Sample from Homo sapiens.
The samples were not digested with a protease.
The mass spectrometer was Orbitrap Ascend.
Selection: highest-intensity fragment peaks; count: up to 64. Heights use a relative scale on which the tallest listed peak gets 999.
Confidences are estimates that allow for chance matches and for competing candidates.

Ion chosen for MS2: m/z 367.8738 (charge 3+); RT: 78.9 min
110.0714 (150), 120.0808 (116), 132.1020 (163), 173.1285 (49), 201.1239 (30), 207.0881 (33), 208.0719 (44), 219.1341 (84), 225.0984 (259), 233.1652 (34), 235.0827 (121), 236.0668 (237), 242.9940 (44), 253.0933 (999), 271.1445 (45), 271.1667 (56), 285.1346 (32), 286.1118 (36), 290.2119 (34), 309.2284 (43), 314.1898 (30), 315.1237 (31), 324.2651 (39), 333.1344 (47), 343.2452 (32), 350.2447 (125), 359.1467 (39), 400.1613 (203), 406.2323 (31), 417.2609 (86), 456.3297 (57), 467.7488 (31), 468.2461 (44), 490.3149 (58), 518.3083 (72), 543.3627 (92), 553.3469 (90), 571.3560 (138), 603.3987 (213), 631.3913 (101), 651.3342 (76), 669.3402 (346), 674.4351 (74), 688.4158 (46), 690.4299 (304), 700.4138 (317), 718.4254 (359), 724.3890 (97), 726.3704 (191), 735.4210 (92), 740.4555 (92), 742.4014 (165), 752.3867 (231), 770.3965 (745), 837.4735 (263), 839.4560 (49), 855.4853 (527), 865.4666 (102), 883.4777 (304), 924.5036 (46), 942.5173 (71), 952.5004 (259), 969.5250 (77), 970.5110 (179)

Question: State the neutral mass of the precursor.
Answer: Result 1100.600 Da; calc: (m/z − 1.00728) × 3.

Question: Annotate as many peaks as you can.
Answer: 110.0714 is H immonium, 120.0808 is F immonium, 132.1020 is y1, 201.1239 is y2-H2O, 219.1341 is y2, 225.0984 is a2, 235.0827 is b2-H2O, 253.0933 is b2, 285.1346 is int HF, 400.1613 is b3, 417.2609 is int FIR, 518.3083 is int FIRT, 571.3560 is y5-H2O, 651.3342 is b5-H2O, 742.4014 is a6, 752.3867 is b6-H2O, 770.3965 is b6, 855.4853 is a7, 865.4666 is b7-H2O, 883.4777 is b7, 942.5173 is a8, 952.5004 is b8-H2O, 970.5110 is b8

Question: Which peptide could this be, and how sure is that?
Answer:
  DHFIRTLSL (99%)

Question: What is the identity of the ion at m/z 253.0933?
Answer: The identity of the m/z 253.0933 peak is b2: the first 2 residues (DH), charge 1+.

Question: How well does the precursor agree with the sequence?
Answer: By calculation the m/z is 367.8732, which means an error of +1.6 ppm.